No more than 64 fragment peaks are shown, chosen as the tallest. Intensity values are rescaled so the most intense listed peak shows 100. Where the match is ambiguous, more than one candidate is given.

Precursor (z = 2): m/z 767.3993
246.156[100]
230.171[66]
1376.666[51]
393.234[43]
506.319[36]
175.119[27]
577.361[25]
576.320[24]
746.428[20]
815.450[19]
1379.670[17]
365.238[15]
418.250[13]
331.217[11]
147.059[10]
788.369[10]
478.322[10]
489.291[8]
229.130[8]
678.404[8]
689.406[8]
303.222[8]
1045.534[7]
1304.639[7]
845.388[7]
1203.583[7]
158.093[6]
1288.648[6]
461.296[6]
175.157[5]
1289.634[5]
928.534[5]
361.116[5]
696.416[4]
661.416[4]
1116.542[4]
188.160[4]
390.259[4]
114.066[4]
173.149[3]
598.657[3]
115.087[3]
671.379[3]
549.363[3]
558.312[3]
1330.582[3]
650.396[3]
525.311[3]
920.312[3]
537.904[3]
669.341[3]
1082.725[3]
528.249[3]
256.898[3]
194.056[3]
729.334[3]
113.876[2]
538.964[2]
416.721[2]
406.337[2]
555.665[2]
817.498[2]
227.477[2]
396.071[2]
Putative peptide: [TMT6plex]-TSASIGS[Dehydrated]LC[Propionamide]ADAR
How sure: favoured
Competing matches: [TMT6plex]-TSASIGSLC[Propionamide]AD[Dehydrated]AR [outside chance]
The doubt is over which residue is modified.
From protein: Myelin proteolipid protein (Plp1, P60202)
Peak identities for the first candidate: 158.093 y1-17 | 175.119 y1 | 229.130 y2-17 | 230.171 cleaved tag | 246.156 y2 | 303.222 a1 | 331.217 b1 | 361.116 internal-C[Propionamide]AD | 390.259 a2 | 418.250 b2 | 461.296 a3 | 489.291 b3 | 558.312 b4-18 | 576.320 b4 | 689.406 b5 | 746.428 b6 | 788.369 y7 | 815.450 b7 | 845.388 y8 | 928.534 b8 | 1116.542 y11 | 1203.583 y12 | 1288.648 b11

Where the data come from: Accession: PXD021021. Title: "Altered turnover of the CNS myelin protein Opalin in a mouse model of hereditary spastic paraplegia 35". Organism of origin: Mus musculus. Sample details: material: brain myelin; mixed conditions: wild type and FA2H knockout at 6, 13 and 17 months. enzyme=trypsin. Acquired on LTQ Orbitrap Velos. The peak lists were processed by MaxQuant, which moves fragments of known charge to their 1+ m/z.